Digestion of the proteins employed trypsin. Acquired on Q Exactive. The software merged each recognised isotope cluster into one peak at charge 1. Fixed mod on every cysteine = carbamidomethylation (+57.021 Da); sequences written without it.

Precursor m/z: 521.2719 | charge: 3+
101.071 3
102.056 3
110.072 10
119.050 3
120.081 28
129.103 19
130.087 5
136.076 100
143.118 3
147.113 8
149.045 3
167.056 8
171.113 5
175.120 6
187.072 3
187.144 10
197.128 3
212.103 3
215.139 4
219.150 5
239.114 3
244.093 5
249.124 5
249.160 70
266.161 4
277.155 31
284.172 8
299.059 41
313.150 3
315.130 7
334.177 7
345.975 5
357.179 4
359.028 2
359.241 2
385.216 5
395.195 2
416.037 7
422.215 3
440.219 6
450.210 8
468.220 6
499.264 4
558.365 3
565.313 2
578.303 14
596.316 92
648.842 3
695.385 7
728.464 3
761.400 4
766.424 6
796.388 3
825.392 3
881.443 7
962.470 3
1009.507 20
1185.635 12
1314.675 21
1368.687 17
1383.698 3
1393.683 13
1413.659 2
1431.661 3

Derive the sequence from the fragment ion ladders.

Precursor record: m/z 521.2719 | charge 3+ | neutral mass 1560.794 Da.

y series read C-terminus first; origin at water plus a proton (19.018):
y1 147.113: +128.095 = K
y2 284.172: +137.059 = H
y3 385.216: +101.044 = T
y4 499.264: +114.048 = N
y5 596.316: +97.052 = P
y6 695.385: +99.069 = V
y7 766.424: +71.039 = A
y8 881.443: +115.019 = D
y? 1009.507: +128.064 = a gap that may be Q, or A + G (this step gives no order)
What is left from the last y ion to MH+: 552.29 = a stretch of undetermined residues

b ions: N-terminus first, starting mass one proton (1.007):
b2 277.155: +276.148 = a gap that may be L/I + Y (this step gives no order)
b3 440.219: +163.064 = Y
b? 796.388: +356.169 = a stretch of undetermined residues

Across the two ladders, b 440.219 to the complement of y 1009.507: 113.08 = L/I

These singly charged ions give only part of the sequence: [276.148 Da]YL[128.064 Da]DAVPNTHK. Read L as L or I.

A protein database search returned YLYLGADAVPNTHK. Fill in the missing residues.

276.148: YL, 276.147 by calculation
128.064: GA, 128.059 by calculation
The peptide's calculated mass is 1560.794 Da.

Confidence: confident, 99%
What each peak is: 110.07: immonium H, 129.10: y1-H2O, 130.09: y1-NH3, 136.08: immonium Y, 143.12: internal LG-CO, 147.11: y1, 171.11: internal LG, 187.07: internal AD, 197.13: internal VP, 212.10: internal PN, 239.11: internal TH, 244.09: internal GAD, 249.16: a2, 266.16: y2-H2O, 277.16: b2, 284.17: y2, 313.15: internal PNT, 315.13: internal GADA, 334.18: internal YLG, 357.18: internal LGAD, 385.22: y3, 440.22: b3, 450.21: internal PNTH, 499.26: y4, 578.30: y5-H2O, 596.32: y5, 695.39: y6, 766.42: y7, 796.39: b7, 881.44: y8, 1009.51: y10